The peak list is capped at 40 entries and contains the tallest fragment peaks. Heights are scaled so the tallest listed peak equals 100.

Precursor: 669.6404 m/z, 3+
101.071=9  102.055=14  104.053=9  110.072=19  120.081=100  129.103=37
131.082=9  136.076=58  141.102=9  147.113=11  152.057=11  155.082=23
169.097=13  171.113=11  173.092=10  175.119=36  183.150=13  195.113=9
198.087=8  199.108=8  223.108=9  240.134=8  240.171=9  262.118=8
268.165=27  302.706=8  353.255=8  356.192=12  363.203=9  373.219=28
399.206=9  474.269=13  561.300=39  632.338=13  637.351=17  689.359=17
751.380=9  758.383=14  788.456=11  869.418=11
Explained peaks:
175.119	y1
373.219	y3
474.269	y4
561.300	y5
632.338	y6
689.359	y7
268.165	b3
356.192	y3-NH3
758.383	y8-H3PO4
183.150	a2
240.171	a3
155.082	internal PG
171.113	internal GI
199.108	internal TP
262.118	internal FN
399.206	internal PGIM
101.071	imm Q
104.053	imm M
120.081	imm F
136.076	imm Y
Shortlist:
1. LPGIMSYFNQS[Phospho]GASTPTR	strong, 85%
2. other	very weak, 15%
Chemical formula: C84H132N23O30PS; Theoretical neutral mass: 2005.8969 Da; Precursor mass error: +1.2 ppm; Matched intensity: 65%; Backbone bonds with an ion: 7 of 17; From protein: non-specific serine/threonine protein kinase (stk-10, V5IQP2); Measured neutral mass: 2005.899 Da

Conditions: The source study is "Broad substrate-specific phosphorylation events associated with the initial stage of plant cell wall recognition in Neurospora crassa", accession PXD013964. The origin of the sample is Neurospora crassa. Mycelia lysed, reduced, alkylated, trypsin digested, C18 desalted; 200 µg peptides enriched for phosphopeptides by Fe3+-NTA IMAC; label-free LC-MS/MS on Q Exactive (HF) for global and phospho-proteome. Sample details: strain: FGSC 2489; genotype: wild type; medium: Vogel's salts, pre-grown on 2% sucrose; treatment: D-glucose; dose: 2 mM; time: 2 minute; extract: IMAC phosphopeptide enrichment. Protease used: trypsin.